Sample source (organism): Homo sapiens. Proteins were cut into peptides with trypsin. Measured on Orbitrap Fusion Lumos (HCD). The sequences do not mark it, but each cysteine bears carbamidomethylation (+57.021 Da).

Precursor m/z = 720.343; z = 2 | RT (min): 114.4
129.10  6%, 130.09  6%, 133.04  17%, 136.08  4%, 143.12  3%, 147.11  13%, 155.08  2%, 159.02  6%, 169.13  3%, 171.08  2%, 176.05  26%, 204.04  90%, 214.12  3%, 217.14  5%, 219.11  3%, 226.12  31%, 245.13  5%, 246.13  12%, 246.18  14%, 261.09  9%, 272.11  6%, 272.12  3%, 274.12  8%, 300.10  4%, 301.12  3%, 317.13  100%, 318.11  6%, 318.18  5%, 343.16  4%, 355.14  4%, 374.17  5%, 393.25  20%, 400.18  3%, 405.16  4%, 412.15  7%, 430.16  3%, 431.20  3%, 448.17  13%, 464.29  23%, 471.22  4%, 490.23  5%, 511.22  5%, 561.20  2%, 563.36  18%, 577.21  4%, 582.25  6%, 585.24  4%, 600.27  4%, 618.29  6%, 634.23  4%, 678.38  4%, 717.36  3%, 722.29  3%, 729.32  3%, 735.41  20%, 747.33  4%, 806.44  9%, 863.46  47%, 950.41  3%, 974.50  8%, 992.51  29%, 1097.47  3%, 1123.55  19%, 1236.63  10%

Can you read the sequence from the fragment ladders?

With a charge of 2+, the precursor at m/z 720.343 amounts to 1438.671 Da as a neutral molecule.

The y series is read from the C-terminus and starts from water plus a proton (19.018):
y1 147.11: +128.09 = K
y2 246.18: +99.07 = V
y3 393.25: +147.07 = F
y4 464.29: +71.04 = A
y5 563.36: +99.07 = V
y6 678.38: +115.02 = D
y7 735.41: +57.03 = G
y8 806.44: +71.03 = A
y9 863.46: +57.02 = G
y10 992.51: +129.05 = E
y11 1123.55: +131.04 = M
y12 1236.63: +113.08 = L/I
Taking the last y ion from MH+ leaves 203.05 = C(+57.02) with the terminal +43.01

b series (read from the N-terminus; start 1.007, a proton):
b1 204.04: +203.03 = C(+57.02) with the terminal +43.01
b2 317.13: +113.09 = L/I
b3 448.17: +131.04 = M
b4 577.21: +129.04 = E
b5 634.23: +57.02 = G

Sequence matched: (+43.01)-CLMEGAGDVAFVK (theoretical mass 1438.658 Da). Caveat: nothing in these steps tells L from I.

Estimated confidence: 0.90
Peak identities:
m/z 147.11: y(1)
m/z 246.18: y(2)
m/z 393.25: y(3)
m/z 464.29: y(4)
m/z 563.36: y(5)
m/z 678.38: y(6)
m/z 735.41: y(7)
m/z 806.44: y(8)
m/z 863.46: y(9)
m/z 992.51: y(10)
m/z 1123.55: y(11)
m/z 1236.63: y(12)
m/z 204.04: b(1)
m/z 317.13: b(2)
m/z 448.17: b(3)
m/z 577.21: b(4)
m/z 634.23: b(5)
m/z 129.10: y(1)-H2O
m/z 130.09: y(1)-NH3
m/z 974.50: y(10)-H2O
m/z 430.16: b(3)-H2O
m/z 176.05: a(1)
m/z 217.14: LM-CO internal
m/z 219.11: AF internal
m/z 245.13: LM internal
m/z 261.09: ME internal
m/z 272.12: GDV internal
m/z 300.10: MEG-H2O internal
m/z 301.12: GAGD internal
m/z 318.11: MEG internal
m/z 318.18: VAF internal
m/z 343.16: AGDV internal
m/z 374.17: LME internal
m/z 431.20: LMEG internal
m/z 133.04: Imm-C(cam)